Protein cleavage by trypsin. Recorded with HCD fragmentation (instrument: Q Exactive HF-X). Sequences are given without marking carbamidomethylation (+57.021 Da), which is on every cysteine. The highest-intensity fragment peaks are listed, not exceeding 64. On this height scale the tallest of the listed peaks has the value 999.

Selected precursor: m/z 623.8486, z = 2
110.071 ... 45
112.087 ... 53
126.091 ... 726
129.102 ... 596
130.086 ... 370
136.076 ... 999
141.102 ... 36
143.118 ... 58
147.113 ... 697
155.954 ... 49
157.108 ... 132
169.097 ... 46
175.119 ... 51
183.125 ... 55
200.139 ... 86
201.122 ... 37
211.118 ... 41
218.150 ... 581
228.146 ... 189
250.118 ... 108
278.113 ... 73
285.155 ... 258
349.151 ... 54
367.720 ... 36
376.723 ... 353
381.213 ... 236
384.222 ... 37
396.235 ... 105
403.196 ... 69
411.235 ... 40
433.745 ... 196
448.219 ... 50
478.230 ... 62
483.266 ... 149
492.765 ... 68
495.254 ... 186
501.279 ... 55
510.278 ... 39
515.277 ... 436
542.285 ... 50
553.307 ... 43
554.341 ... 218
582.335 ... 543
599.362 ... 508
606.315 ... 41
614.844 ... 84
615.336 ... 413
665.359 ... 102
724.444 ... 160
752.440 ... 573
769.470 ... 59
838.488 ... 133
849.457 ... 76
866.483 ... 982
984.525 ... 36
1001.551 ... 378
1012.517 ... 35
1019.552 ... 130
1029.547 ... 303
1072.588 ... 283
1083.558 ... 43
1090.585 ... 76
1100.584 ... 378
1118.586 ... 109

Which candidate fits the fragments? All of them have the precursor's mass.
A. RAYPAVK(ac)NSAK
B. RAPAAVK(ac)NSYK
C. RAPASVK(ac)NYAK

C, i.e. RAPASVK(ac)NYAK. Count of matched b and y ions: 9 for A, 7 for B and 19 for C.

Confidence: 99%
Fragment matches:
Imm-Y: 136.076
b8: 866.483
Imm-K(ac)-NH3: 126.091
y1: 147.113
y1-H2O: 129.102
y2: 218.150
b7: 752.440
b6: 582.335
b9²⁺: 515.277
p-NH3²⁺: 615.336
b10: 1100.584
a9: 1001.551
y1-NH3: 130.086
b7²⁺: 376.723
b9: 1029.547
a10: 1072.588
int. K(ac)N: 285.155
y3: 381.213
a6: 554.341
b8²⁺: 433.745
b2: 228.146
y4: 495.254
a7: 724.444
b5: 483.266
a8: 838.488
y9: 1019.552
int. NY-CO: 250.118
b4: 396.235
y5: 665.359
y2-H2O: 200.139
p-H2O²⁺: 614.844
y10: 1090.585
b8-NH3: 849.457
int. NY: 278.113
y4-NH3: 478.230
Imm-K(ac): 143.118
y9-H2O²⁺: 501.279
int. NYA: 349.151
Imm-R-NH3: 112.087
b10-NH3²⁺: 542.285
int. K(ac)NY: 448.219
int. AP: 169.097
b10-NH3: 1083.558
b2-NH3: 211.118
y9²⁺: 510.278
y2-NH3: 201.122
int. VK(ac)N: 384.222
b7-H2O²⁺: 367.720
int. AP-CO: 141.102
b9-NH3: 1012.517